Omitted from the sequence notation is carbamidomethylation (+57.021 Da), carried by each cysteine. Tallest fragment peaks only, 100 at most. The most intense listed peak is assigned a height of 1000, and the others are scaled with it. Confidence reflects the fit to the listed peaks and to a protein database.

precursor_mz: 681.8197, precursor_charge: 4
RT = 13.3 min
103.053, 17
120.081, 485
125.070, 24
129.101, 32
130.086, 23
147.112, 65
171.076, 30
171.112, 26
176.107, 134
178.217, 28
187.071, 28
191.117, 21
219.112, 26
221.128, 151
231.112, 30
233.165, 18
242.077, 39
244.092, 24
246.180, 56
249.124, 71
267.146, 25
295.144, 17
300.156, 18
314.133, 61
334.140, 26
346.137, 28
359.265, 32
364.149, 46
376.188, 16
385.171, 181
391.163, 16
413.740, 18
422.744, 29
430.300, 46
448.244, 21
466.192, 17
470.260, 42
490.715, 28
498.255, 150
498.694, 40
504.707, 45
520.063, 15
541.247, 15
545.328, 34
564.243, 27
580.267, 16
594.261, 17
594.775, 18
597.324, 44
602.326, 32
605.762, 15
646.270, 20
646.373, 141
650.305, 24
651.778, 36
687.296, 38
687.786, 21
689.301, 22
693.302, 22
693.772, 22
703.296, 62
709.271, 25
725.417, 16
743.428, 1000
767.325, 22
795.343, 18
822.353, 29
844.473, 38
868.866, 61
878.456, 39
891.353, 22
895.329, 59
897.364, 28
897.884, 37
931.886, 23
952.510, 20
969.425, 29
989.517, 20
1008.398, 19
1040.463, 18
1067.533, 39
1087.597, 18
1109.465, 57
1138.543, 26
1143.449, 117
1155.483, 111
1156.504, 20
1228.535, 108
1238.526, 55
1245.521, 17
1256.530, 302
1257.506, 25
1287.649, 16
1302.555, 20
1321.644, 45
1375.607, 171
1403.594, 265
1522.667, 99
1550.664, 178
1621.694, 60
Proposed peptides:
1. FTDAGFDHHDLFFADGSTPTDAIVK	99%
Modified residues: none | Molecular formula: C124H174N30O40 | Cleavages seen: 17 of 24 | Residues whose order the peaks leave open: F1-T2, A4-H8, H9-D10, G16-S17
Assigned peaks: 147.112 y1 | 246.180 y2 | 359.265 y3 | 430.300 y4 | 545.328 y5 | 646.373 y6 | 743.428 y7 | 844.473 y8 | 422.744 y8++ | 1321.644 y13 | 249.124 b2 | 364.149 b3 | 891.353 b8 | 1143.449 b10 | 1256.530 b11 | 1403.594 b12 | 1550.664 b13 | 1621.694 b14 | 868.866 b15++ | 129.101 y1-H2O | 130.086 y1-NH3 | 725.417 y7-H2O | 413.740 y8-H2O++ | 231.112 b2-H2O | 346.137 b3-H2O | 1238.526 b11-H2O | 693.302 b12-H2O++ | 931.886 b17-H2O++ | 221.128 a2 | 1228.535 a11 | 1375.607 a12 | 1522.667 a13 | 187.071 internal-DA | 191.117 internal-FA-CO | 219.112 internal-FA | 244.092 internal-DAG | 267.146 internal-FF-CO | 295.144 internal-FF | 300.156 internal-TPT | 314.133 internal-PTD | 334.140 internal-FAD | 376.188 internal-DLF | 385.171 internal-PTDA | 498.255 internal-PTDAI | 597.324 internal-PTDAIV | 120.081 imm F

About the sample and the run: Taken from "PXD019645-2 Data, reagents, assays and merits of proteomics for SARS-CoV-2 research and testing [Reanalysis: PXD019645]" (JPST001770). Digest: trypsin. Mass spectrometer used: Orbitrap Fusion Lumos.